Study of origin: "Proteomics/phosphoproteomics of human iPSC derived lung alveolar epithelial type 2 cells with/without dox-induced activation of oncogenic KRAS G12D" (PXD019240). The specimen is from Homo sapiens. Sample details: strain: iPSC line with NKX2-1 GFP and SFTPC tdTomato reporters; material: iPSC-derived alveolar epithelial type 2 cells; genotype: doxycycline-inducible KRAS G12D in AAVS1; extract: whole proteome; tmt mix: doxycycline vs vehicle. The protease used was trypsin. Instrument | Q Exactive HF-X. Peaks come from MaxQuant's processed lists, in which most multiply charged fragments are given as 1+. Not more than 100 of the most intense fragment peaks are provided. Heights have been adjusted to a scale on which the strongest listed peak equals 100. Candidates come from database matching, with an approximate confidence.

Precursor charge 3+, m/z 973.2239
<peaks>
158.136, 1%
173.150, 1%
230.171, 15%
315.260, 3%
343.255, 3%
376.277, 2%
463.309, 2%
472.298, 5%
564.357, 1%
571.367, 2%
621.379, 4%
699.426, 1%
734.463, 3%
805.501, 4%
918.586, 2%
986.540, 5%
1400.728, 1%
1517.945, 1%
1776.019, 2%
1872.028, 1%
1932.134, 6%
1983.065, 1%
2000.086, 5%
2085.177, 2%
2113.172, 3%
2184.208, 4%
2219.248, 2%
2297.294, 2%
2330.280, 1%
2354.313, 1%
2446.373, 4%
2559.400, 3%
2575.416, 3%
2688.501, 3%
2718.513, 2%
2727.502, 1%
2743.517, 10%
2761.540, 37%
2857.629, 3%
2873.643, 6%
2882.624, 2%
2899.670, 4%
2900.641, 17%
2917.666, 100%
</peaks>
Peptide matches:
  (tmt)-LEVQATDREENK(tmt)QIALGTSK(tmt), very strong
Elemental formula: C117[13C]12H220N31[15N]3O41
Calculated mass: 2916.6489 Da
Precursor mass error: +0.3 ppm
Matched intensity: 68%
Cleavages seen: 15 of 19
Protein: DNA topoisomerase 1 (TOP1, P11387)
Residues: 701-720
Neutral mass: 2916.650 Da
Order taken from the database: A5-D7, N11-K12
Fragment assignments: 2917.666 (precursor); 230.171 (intact tag); 1932.134 (y13); 986.540 (b7); 2000.086 (b13); 472.298 (b2); 621.379 (y4); 2184.208 (b15); 2446.373 (y18); 805.501 (y6); 2113.172 (b14); 2575.416 (y19); 734.463 (y5); 343.255 (b1); 315.260 (a1); 376.277 (y1); 2297.294 (b16); 2085.177 (a14); 463.309 (y2); 1776.019 (y12); 571.367 (b3); 918.586 (y7); 2219.248 (y16); 1872.028 (b12); 699.426 (b4); 564.357 (y3); 1517.945 (y10); 2330.280 (y17-17); 1400.728 (b10); 2354.313 (b17); 1983.065 (b13-17)